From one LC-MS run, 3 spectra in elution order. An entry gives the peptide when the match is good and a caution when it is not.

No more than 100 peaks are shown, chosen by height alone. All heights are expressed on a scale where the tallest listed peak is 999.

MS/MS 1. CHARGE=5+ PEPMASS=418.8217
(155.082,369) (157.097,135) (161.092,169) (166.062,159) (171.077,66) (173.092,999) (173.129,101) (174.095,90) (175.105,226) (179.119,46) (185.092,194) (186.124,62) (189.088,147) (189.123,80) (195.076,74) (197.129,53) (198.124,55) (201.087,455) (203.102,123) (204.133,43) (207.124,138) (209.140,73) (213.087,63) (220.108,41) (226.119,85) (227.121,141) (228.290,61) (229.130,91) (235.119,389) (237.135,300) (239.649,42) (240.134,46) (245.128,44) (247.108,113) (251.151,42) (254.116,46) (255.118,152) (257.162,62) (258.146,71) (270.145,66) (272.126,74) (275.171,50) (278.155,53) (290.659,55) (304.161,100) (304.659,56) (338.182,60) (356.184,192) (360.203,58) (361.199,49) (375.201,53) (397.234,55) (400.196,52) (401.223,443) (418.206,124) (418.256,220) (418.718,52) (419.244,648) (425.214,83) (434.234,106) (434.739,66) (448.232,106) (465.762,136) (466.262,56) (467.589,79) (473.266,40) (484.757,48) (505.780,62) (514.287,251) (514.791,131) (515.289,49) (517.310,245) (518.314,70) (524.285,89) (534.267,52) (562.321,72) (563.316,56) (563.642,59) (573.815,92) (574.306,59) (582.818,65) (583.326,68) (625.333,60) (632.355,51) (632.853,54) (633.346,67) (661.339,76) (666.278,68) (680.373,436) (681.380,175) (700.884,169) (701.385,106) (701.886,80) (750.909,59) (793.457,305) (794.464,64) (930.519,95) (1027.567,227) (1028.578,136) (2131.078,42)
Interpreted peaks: y2 at 275.17; y4 at 517.31; y5 at 680.37; y6 at 793.46; y6^2+ at 397.23; y7 at 930.52; y7^2+ at 465.76; y8 at 1027.57; y8^2+ at 514.29; y9^2+ at 582.82; y10^2+ at 632.36; y11^2+ at 700.88; y11^3+ at 467.59; y14^3+ at 563.32; b2 at 201.09; y2-18 at 257.16; y2-17 at 258.15; y8-17^2+ at 505.78; y9-17^2+ at 574.31; a2 at 173.09; int TVH at 338.18; int STVH at 425.21; int VHVH at 473.27; int YGK[Carbamidomethyl]Q at 534.27; a2 isotope at 174.10; y7^2+ isotope at 466.26; y8^2+ isotope at 514.79; y8^2+ 2nd isotope at 515.29; y4 isotope at 518.31; y10^2+ isotope at 632.85; y5 isotope at 681.38; y11^2+ isotope at 701.39; y11^2+ 2nd isotope at 701.89; y6 isotope at 794.46; y8 isotope at 1028.58
Top hit: AETTSTVHVHPHLYGK[Carbamidomethyl]QK
Probability correct: 75%
Also possible: something else 25%

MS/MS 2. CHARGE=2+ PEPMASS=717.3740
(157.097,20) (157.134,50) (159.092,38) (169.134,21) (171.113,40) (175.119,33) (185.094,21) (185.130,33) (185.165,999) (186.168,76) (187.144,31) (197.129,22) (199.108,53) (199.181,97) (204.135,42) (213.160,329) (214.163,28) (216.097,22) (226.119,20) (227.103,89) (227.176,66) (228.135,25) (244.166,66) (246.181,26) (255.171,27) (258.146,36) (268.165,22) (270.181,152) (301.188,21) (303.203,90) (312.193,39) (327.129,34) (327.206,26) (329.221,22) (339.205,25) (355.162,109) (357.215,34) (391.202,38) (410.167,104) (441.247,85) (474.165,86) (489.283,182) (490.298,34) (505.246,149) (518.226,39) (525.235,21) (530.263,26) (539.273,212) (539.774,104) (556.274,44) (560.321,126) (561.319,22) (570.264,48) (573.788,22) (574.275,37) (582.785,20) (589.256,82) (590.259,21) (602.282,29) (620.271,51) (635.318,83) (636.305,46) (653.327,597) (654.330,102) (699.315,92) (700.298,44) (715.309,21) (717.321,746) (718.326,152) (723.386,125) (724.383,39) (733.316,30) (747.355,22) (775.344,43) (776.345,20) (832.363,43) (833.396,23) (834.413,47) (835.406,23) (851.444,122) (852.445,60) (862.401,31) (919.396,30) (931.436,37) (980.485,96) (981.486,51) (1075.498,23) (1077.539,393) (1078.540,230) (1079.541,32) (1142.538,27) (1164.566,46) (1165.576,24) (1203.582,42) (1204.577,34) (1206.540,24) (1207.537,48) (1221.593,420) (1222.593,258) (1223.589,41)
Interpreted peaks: y2 at 246.18; y3 at 303.20; y4 at 489.28; y5 at 560.32; y6 at 723.39; y7 at 851.44; y8 at 980.49; y9 at 1077.54; y9^2+ at 539.27; y10 at 1164.57; y10^2+ at 582.79; y11 at 1221.59; b2 at 213.16; b3 at 270.18; b4 at 357.22; y7-17 at 834.41; y9-18^2+ at 530.26; y10-18^2+ at 573.79; y10-17^2+ at 574.28; y11-18 at 1203.58; b4-18 at 339.21; a2 at 185.17; a4 at 329.22; int GV at 157.10; int IG at 171.11; int SP at 185.09; int PE-28 at 199.11; int PE at 227.10; int IGS at 258.15; int PEQ at 355.16; int PEQY at 518.23; int PEQYAW at 775.34; immonium W at 159.09; a2 isotope at 186.17; b2 isotope at 214.16; y9^2+ isotope at 539.77; y5 isotope at 561.32; y6 isotope at 724.38; int PEQYAW isotope at 776.35; y7 isotope at 852.45; y8 isotope at 981.49; y9 isotope at 1078.54; y9 2nd isotope at 1079.54; y10 isotope at 1165.58; y11-18 isotope at 1204.58; y11 isotope at 1222.59; y11 2nd isotope at 1223.59
Top hit: VIGSPEQYAWGVK
Probability correct: 75%
Also possible: something else 25%

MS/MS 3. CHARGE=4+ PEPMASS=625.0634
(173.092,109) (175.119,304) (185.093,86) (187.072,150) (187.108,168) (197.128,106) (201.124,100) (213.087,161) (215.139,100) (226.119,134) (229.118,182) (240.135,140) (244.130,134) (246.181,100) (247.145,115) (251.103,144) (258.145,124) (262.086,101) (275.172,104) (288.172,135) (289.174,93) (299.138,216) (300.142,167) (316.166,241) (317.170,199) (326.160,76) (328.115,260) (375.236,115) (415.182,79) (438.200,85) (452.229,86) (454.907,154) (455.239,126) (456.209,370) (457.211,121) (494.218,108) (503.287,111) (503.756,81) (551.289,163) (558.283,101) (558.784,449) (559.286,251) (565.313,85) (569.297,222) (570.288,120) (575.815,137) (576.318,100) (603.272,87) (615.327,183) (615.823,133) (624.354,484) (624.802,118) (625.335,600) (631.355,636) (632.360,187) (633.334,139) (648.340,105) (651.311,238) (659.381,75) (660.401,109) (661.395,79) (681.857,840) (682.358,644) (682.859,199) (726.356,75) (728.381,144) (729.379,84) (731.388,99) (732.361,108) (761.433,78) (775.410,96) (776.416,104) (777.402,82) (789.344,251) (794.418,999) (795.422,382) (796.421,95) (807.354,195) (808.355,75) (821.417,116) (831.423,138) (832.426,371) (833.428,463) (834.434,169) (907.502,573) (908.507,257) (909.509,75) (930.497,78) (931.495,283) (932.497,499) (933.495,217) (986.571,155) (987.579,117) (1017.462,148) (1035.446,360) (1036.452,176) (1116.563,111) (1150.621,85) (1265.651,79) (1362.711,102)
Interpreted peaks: y1 at 175.12; y3 at 375.24; y6 at 631.36; y7 at 794.42; y8 at 907.50; y10 at 1150.62; y10^2+ at 575.82; y11 at 1265.65; y11^2+ at 633.33; y12 at 1362.71; y12^2+ at 681.86; y12^3+ at 454.91; y13^2+ at 731.39; b2 at 258.15; b7 at 807.35; b2-18 at 240.14; b4-18 at 456.21; b5-18 at 603.27; b7-18 at 789.34; b9-18 at 1017.46; int PD-28 at 185.09; int GE at 187.07; int VP at 197.13; int TV at 201.12; int PD at 213.09; int LD at 229.12; int KD at 244.13; int PDD at 328.12; int GELD at 415.18; int PDDKL at 569.30; int PDDKLY at 732.36; y12^3+ isotope at 455.24; b4-18 isotope at 457.21; y10^2+ isotope at 576.32; y6 isotope at 632.36; y12^2+ isotope at 682.36; y12^2+ 2nd isotope at 682.86; y7 isotope at 795.42; y7 2nd isotope at 796.42; b7 isotope at 808.36; y8 isotope at 908.51; y8 2nd isotope at 909.51
Top hit: EKDTFGELDVPDDKLYGAQTVR selected as M+1
Probability correct: 99%
Molecular formula: C109H170N28O39; Calculated mass: 2495.2180 Da; Bond coverage: 11 of 21

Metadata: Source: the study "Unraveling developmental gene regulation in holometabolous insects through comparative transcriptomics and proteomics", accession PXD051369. Origin (species): Bombyx mori. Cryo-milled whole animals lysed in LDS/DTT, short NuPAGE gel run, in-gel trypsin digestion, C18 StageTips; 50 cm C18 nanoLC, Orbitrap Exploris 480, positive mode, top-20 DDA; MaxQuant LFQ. Conditions of this sample: material: whole animal; time: egg, freshly laid (white); stage: egg. The protease here was trypsin. Note that the data were acquired on Orbitrap Exploris 480 with HCD fragmentation.